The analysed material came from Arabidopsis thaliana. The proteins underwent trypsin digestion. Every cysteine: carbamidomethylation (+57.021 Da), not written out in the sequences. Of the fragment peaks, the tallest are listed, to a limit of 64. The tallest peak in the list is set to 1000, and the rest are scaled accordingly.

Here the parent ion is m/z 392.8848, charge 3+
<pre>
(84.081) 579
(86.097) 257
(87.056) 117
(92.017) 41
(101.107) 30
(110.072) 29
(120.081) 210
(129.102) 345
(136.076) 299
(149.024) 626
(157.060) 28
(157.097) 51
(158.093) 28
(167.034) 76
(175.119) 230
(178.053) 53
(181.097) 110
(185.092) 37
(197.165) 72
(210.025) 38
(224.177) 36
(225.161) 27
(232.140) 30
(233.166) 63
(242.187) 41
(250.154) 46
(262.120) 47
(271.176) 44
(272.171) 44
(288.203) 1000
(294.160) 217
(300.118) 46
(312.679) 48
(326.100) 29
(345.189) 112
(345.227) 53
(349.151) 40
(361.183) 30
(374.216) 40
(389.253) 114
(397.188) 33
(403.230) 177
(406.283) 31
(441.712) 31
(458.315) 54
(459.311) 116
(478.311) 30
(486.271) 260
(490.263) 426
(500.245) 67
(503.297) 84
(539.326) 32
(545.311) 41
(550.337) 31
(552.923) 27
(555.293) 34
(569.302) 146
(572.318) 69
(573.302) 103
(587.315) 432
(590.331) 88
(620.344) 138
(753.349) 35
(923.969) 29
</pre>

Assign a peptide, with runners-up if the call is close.
KLFNSPSDLR - almost certain

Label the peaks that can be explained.
84.081 [imm. K-NH3]; 86.097 [imm. L/I]; 87.056 [imm. N]; 101.107 [a1]; 120.081 [imm. F]; 157.097 [int. SP-CO]; 158.093 [y1-NH3]; 175.119 [y1]; 185.092 [int. SP]; 224.177 [b2-H2O]; 225.161 [b2-NH3]; 242.187 [b2]; 262.120 [int. FN]; 271.176 [y2-NH3]; 288.203 [y2]; 294.160 [y5++]; 300.118 [int. PSD]; 349.151 [int. FNS]; 389.253 [b3]; 403.230 [y3]; 486.271 [b4-NH3]; 490.263 [y4]; 503.297 [b4]; 569.302 [y5-H2O]; 572.318 [b5-H2O]; 573.302 [b5-NH3]; 587.315 [y5]; 590.331 [b5]

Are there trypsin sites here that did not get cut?
The peptide has 1, after K1.

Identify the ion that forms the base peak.
m/z 288.203 is assigned as y2, that is, the last 2 residues (LR), charge 1+.

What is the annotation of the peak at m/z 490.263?
m/z 490.263: y4, the last 4 residues (SDLR), charge 1+.

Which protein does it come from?
GDSL esterase/lipase EXL4 (EXL4, Q0WUV7), residues 94 to 103; the same sequence is also encoded elsewhere (other genes: 1).